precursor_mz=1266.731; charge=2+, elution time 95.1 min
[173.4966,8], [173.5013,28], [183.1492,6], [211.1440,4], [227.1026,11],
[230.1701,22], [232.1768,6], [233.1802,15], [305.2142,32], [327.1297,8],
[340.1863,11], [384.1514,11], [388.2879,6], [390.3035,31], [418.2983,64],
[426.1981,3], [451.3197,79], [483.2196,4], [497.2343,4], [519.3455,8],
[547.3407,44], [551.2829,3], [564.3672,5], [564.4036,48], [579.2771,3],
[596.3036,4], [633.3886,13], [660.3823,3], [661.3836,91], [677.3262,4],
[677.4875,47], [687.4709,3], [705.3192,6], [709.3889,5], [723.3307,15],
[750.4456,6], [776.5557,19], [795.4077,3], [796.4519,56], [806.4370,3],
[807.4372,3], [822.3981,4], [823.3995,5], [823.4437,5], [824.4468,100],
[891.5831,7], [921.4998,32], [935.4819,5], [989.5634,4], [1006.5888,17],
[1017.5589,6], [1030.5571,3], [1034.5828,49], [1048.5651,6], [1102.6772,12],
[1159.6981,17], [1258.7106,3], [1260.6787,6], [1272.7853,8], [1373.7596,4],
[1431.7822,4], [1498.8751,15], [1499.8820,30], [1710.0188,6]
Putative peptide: (+304.21)-LENYPIPELGPNDVLLK(+304.21) - 0.99
Modified residues: a TMTpro tag on the N-terminus and a TMTpro tag on K17; Molecular formula: C105[13C]14H192N22[15N]4O33; Monoisotopic mass: 2531.4496 Da; Bonds covered: 14 of 16; Protein: Sorbitol dehydrogenase (Sord, P27867); Position in protein: 22-38; Observed mass: 2531.447 Da; Order not shown by the fragments: P7-E8, P11-N12
Interpreted peaks:
PI-28 internal 183.1492
PI internal 211.1440
PE internal 227.1026
cleaved tag 305.2142
PND internal 327.1297
IPE internal 340.1863
GPND internal 384.1514
a(1) 390.3035
b(1) 418.2983
PNDV internal 426.1981
y(1) 451.3197
a(2) 519.3455
b(2) 547.3407
y(2) 564.4036
a(3) 633.3886
b(3) 661.3836
y(3) 677.4875
y(4) 776.5557
a(4) 796.4519
b(4)-18 806.4370
b(4)-18 isotope 807.4372
b(4) 824.4468
y(5) 891.5831
b(5) 921.4998
a(6) 1006.5888
b(6)-17 1017.5589
b(6) 1034.5828
y(7) 1102.6772
y(8) 1159.6981
b(8) 1260.6787
y(9) 1272.7853
b(9) 1373.7596
y(11) 1498.8751

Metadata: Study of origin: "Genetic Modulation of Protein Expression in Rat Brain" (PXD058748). Sample from Rattus norvegicus. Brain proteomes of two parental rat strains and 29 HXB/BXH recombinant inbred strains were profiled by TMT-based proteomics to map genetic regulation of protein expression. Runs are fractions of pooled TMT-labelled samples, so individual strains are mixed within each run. Conditions of this sample: material: whole brain. Proteins were cut into peptides with trypsin. Setup: Orbitrap Fusion, HCD.